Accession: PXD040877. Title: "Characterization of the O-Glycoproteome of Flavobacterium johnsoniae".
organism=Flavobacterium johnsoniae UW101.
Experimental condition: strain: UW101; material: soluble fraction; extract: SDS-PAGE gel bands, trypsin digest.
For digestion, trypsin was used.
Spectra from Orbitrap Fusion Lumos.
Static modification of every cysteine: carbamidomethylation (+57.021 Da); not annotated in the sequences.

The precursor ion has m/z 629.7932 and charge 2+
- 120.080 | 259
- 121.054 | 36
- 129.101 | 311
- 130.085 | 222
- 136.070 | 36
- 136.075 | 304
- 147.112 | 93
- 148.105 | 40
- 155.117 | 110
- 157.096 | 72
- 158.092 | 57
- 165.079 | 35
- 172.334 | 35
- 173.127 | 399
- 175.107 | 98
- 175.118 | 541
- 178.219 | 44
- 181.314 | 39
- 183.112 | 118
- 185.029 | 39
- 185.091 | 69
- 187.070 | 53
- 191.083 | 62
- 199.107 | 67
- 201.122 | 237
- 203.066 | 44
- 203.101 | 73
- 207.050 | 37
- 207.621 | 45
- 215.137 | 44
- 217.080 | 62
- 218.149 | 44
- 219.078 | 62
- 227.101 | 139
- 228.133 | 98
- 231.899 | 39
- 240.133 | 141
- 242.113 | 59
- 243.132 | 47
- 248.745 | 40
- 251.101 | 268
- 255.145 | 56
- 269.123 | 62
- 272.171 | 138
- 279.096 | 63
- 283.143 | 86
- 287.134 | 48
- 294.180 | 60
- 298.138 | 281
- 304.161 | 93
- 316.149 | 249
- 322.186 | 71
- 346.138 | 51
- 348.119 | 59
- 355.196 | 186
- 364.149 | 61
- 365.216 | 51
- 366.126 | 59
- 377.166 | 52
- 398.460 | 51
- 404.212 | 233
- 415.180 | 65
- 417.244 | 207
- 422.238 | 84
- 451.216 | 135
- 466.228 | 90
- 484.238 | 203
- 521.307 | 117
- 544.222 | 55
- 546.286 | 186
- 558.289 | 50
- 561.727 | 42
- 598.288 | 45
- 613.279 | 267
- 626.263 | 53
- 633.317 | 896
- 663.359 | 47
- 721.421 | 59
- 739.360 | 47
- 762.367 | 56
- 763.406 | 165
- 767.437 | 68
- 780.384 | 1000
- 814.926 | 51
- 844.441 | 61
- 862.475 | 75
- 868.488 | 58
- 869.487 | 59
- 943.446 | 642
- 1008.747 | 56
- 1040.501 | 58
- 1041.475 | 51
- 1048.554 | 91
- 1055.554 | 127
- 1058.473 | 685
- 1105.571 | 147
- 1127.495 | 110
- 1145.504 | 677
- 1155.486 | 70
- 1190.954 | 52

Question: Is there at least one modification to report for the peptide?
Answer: No, none.

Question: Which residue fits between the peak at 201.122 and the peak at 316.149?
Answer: With a residue mass of 115.027, aspartate (D) matches the gap of 115.027.

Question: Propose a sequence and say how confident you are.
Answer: LSDYFSEIER
Estimated confidence: 0.90
Alternative assignments: nothing close

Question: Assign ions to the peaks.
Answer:
- 120.080: imm(F)
- 136.075: imm(Y)
- 158.092: y(1)-17
- 173.127: a(2)
- 175.118: y(1)
- 183.112: b(2)-18
- 201.122: b(2)
- 203.066: internal-SD
- 215.137: internal-EI-28
- 217.080: internal-SE
- 243.132: internal-EI
- 251.101: internal-DY-28
- 279.096: internal-DY
- 287.134: y(2)-17
- 298.138: b(3)-18
- 304.161: y(2)
- 316.149: b(3)
- 346.138: internal-FSE-18
- 348.119: internal-SDY-18
- 364.149: internal-FSE
- 366.126: internal-SDY
- 417.244: y(3)
- 546.286: y(4)
- 633.317: y(5)
- 762.367: y(6)-18
- 780.384: y(6)
- 943.446: y(7)
- 1058.473: y(8)
- 1127.495: y(9)-18
- 1145.504: y(9)